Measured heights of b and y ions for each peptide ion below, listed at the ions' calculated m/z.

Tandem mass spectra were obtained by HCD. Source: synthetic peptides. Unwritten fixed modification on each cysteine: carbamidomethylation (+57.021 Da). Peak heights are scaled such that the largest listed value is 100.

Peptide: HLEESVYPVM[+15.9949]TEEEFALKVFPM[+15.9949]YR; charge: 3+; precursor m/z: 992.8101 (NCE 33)
175.119 | 18.5 y1
251.150 | 100.0 b2
380.193 | 21.5 b3
478.230 | 11.1 b8^2
509.235 | 24.2 b4
582.270 | 46.7 y4
596.267 | 19.9 b5
695.336 | 33.6 b6
729.339 | 54.5 y5
828.407 | 51.4 y6
858.399 | 92.5 b7
956.502 | 27.6 y7
1054.520 | 22.1 b9
1060.016 | 16.9 y17^2
1069.586 | 20.2 y8
1140.623 | 11.7 y9
1545.777 | 8.8 y12

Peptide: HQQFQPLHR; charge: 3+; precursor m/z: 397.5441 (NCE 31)
156.593 | 2.2 y2^2
175.119 | 18.4 y1
261.661 | 14.0 y4^2
266.125 | 18.9 b2
271.130 | 5.3 b4^2
312.178 | 22.5 y2
394.183 | 41.0 b3
425.262 | 13.7 y3
522.315 | 100.0 y4
527.283 | 1.5 y8^2
541.252 | 28.3 b4
650.373 | 2.4 y5
669.310 | 7.0 b5

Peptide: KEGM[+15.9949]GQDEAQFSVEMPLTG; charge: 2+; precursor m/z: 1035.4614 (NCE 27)
177.087 | 6.4 y2
290.171 | 3.5 y3
387.224 | 100.0 y4
518.264 | 20.7 y5
619.261 | 6.3 b11^2
647.282 | 4.3 b6
647.307 | 4.3 y6
662.777 | 10.7 b12^2
712.312 | 3.0 b13^2
762.309 | 3.5 b7
776.833 | 33.5 b14^2
842.353 | 10.2 b15^2
890.879 | 6.0 b16^2
947.422 | 5.2 b17^2
962.388 | 6.1 b9
1090.447 | 11.6 b10
1237.515 | 9.9 b11
1324.547 | 5.7 b12
1423.616 | 8.1 b13
1423.641 | 8.1 y13
1552.658 | 4.9 b14